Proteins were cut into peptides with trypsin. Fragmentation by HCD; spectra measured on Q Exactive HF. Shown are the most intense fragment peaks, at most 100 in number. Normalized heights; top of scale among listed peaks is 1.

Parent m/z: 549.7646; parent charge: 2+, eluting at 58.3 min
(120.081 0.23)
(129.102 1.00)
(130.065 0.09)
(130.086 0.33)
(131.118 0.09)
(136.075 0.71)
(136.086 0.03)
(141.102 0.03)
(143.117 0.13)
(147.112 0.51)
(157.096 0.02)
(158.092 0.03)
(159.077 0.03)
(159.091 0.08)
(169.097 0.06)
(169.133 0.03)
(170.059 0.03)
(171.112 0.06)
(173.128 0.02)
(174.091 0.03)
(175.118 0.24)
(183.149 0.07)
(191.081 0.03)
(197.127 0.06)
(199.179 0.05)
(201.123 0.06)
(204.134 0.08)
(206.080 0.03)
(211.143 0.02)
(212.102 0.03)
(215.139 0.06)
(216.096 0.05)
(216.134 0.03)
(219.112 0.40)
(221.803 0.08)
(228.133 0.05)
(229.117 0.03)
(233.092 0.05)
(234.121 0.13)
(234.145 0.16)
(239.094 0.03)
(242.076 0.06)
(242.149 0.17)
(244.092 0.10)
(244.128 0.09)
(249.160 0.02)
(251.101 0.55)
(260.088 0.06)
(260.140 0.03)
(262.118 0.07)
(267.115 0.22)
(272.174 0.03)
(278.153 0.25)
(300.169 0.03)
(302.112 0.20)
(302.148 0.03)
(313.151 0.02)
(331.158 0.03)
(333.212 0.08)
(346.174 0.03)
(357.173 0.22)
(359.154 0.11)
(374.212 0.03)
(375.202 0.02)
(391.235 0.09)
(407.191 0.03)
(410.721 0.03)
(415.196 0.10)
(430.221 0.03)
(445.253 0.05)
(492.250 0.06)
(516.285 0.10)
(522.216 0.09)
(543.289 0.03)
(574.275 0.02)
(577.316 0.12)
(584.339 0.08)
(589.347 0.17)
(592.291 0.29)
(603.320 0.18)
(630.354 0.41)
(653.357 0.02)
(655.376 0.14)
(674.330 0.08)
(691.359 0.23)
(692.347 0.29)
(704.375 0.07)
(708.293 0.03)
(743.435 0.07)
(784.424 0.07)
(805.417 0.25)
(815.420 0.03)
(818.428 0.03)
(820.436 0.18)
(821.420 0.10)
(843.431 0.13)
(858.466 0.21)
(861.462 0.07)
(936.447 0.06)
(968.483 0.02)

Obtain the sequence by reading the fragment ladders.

Taking the precursor at m/z 549.7646 with its charge of 2+, we get a neutral mass of 1097.515 Da.

y-ion series, C-terminus onward, starting at 19.018 (water plus a proton):
y1 147.112: +128.094 = K
y2 278.153: +131.041 = M
y3 391.235: +113.082 = L/I
y4 577.316: +186.081 = W
y5 692.347: +115.031 = D
y6 820.436: +128.089 = K
Last y ion to MH+: 278.09 = a gap, perhaps D + Y, or M + M(+15.99)

From a start of one proton (1.007), the b ions read from the N-terminal end:
b(n) 407.191: +406.184 = an unassigned stretch
b(n) 522.216: +115.025 = D
b(n) 708.293: +186.077 = W
MH+ minus water minus the last b ion: 372.22 = an unassigned stretch

So far the sequence reads {278.09}KDWLMK, with masses in place of the unread parts. I and L are not distinguished.

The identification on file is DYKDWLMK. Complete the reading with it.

278.09 = DY (calculated 278.090)
Calculated mass 1097.522 Da; observed 1097.515 Da.

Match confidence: 0.99
Interpreted peaks: {"129.102": "y1-H2O", "130.086": "y1-NH3", "136.075": "imm(Y)", "147.112": "y1", "159.091": "imm(W)", "251.101": "a2", "260.140": "y2-H2O", "278.153": "y2", "374.212": "y3-NH3", "391.235": "y3", "407.191": "b3", "410.721": "y6++", "415.196": "int(DWL)", "492.250": "y7++", "522.216": "b4", "543.289": "int(KDWL)", "577.316": "y4", "674.330": "y5-H2O", "692.347": "y5", "708.293": "b5", "820.436": "y6"}
Probably mixed in: KADIGVAMGIVGSDVSK (3+, m/z 549.63): y2 234.145, y3 333.212, b6 584.339, y6 592.291, b7 655.376, y7 691.359, b9 843.431, y9 861.462